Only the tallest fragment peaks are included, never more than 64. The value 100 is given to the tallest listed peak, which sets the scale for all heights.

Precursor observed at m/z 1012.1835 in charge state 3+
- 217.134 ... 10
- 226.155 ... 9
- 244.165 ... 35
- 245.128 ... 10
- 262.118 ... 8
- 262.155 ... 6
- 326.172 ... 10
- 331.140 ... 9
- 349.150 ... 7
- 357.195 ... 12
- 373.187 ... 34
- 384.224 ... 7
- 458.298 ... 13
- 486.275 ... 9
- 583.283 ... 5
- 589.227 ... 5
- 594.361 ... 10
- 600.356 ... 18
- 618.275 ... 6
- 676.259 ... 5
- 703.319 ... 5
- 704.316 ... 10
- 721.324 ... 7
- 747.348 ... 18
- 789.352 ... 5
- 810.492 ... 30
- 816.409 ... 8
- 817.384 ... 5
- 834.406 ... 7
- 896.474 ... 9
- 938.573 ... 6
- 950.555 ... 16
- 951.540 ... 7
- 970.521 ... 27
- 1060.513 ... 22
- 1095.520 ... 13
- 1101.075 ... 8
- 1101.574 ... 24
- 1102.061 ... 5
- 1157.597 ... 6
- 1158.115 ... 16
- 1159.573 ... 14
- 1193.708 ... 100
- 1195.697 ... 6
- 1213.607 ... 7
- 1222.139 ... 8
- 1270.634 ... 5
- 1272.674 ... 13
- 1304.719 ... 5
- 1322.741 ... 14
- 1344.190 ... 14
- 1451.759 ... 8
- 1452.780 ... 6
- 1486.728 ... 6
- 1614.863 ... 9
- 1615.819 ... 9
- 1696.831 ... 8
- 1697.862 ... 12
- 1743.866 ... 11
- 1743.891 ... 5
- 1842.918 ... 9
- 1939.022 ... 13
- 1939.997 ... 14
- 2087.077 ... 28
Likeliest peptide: FGGSPFQINFPVEYEEPGTKPLPMKPK
Chance of being right: 0.99
PTMs: none
Theoretical neutral mass: 3033.5310 Da
Precursor error: -0.8 ppm
Protein match: SSD domain-containing protein (SMACR_00676, A0A8S8ZV52)
Residues: 200-226
Taxon: Sordaria macrospora
Peak identities:
- 217.134 ... 10 "int. PF-CO"
- 226.155 ... 9 "y2-H2O"
- 244.165 ... 35 "y2"
- 245.128 ... 10 "int. PF"
- 262.118 ... 8 "b3"
- 262.155 ... 6 "none"
- 326.172 ... 10 "int. PVE"
- 331.140 ... 9 "b4-H2O"
- 349.150 ... 7 "b4"
- 357.195 ... 12 "int. PMK"
- 373.187 ... 34 "int. PFQ"
- 384.224 ... 7 "int. PGTK"
- 458.298 ... 13 "none"
- 486.275 ... 9 "y4-NH3"
- 583.283 ... 5 "none"
- 589.227 ... 5 "none"
- 594.361 ... 10 "int. PGTKPL"
- 600.356 ... 18 "y5"
- 618.275 ... 6 "int. PVEYE"
- 676.259 ... 5 "none"
- 703.319 ... 5 "b7-H2O"
- 704.316 ... 10 "b7-NH3"
- 721.324 ... 7 "b7"
- 747.348 ... 18 "none"
- 789.352 ... 5 "none"
- 810.492 ... 30 "y7"
- 816.409 ... 8 "b8-H2O"
- 817.384 ... 5 "b8-NH3"
- 834.406 ... 7 "b8"
- 896.474 ... 9 "none"
- 938.573 ... 6 "y8"
- 950.555 ... 16 "none"
- 951.540 ... 7 "none"
- 970.521 ... 27 "y17^2"
- 1060.513 ... 22 "none"
- 1095.520 ... 13 "b10"
- 1101.075 ... 8 "y19^2"
- 1101.574 ... 24 "none"
- 1102.061 ... 5 "none"
- 1157.597 ... 6 "y20^2"
- 1158.115 ... 16 "none"
- 1159.573 ... 14 "none"
- 1193.708 ... 100 "y11"
- 1195.697 ... 6 "none"
- 1213.607 ... 7 "none"
- 1222.139 ... 8 "none"
- 1270.634 ... 5 "none"
- 1272.674 ... 13 "none"
- 1304.719 ... 5 "y12-H2O"
- 1322.741 ... 14 "y12"
- 1344.190 ... 14 "none"
- 1451.759 ... 8 "none"
- 1452.780 ... 6 "none"
- 1486.728 ... 6 "none"
- 1614.863 ... 9 "y14"
- 1615.819 ... 9 "none"
- 1696.831 ... 8 "none"
- 1697.862 ... 12 "none"
- 1743.866 ... 11 "none"
- 1743.891 ... 5 "y15"
- 1842.918 ... 9 "none"
- 1939.022 ... 13 "none"
- 1939.997 ... 14 "y17"
- 2087.077 ... 28 "y18"

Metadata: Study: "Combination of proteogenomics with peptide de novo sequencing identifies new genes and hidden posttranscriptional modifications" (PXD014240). Sample source (organism): Sordaria macrospora. The sample: strain: R19027 (wild type); genotype: wild type; genome: PRJNA391581; material: mycelium; time: 7 days; medium: BMM liquid medium; method: trypsin digestion, pH 8. Proteins were subjected to digestion with trypsin.